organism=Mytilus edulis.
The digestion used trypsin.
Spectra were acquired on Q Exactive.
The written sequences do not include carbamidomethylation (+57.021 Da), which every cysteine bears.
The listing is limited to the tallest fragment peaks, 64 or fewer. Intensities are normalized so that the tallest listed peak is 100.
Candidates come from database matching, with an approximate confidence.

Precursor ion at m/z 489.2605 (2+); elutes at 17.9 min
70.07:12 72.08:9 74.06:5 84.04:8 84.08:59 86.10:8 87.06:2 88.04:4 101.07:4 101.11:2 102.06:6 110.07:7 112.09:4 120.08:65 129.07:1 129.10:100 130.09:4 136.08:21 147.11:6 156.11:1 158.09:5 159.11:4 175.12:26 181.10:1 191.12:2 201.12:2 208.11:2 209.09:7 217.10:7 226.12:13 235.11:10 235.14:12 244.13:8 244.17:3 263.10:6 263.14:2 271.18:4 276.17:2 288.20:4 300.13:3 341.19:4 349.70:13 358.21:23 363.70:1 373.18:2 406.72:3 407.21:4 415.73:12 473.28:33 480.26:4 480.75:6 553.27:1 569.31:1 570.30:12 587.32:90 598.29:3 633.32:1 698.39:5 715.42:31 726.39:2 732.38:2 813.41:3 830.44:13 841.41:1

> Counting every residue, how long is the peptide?
8 residues.

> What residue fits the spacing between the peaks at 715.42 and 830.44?
The gap amounts to 115.02; the matching residue is aspartate (D) at residue mass 115.03.

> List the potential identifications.
FDKNGQLR
Confidence in the match: very strong

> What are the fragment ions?
84.04 is imm(Q-NH3), 84.08 is imm(K-NH3), 86.10 is imm(L/I), 87.06 is imm(N), 88.04 is imm(D), 101.07 is imm(Q), 101.11 is imm(K), 112.09 is imm(R-NH3), 120.08 is imm(F), 158.09 is y1-NH3, 175.12 is y1, 235.11 is a2, 244.13 is int(DK), 263.10 is b2, 271.18 is y2-NH3, 288.20 is y2, 300.13 is int(NGQ), 349.70 is y6-NH3²⁺, 358.21 is y6²⁺, 373.18 is b3-H2O, 406.72 is y7-H2O²⁺, 407.21 is y7-NH3²⁺, 415.73 is y7²⁺, 473.28 is y4, 480.26 is parent-H2O²⁺, 480.75 is parent-NH3²⁺, 570.30 is y5-NH3, 587.32 is y5, 698.39 is y6-NH3, 715.42 is y6, 813.41 is y7-NH3, 830.44 is y7

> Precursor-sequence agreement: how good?
From the calculated m/z, 489.2618, an error of -2.6 ppm follows.

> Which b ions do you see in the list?
b2.

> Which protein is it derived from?
phosphoenolpyruvate carboxykinase (GTP) (MEDL_62346, A0A8S3VAP4), residues 351 to 358.

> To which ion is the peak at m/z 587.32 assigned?
The ion y5 accounts for m/z 587.32: the last 5 residues (NGQLR), charge 1+.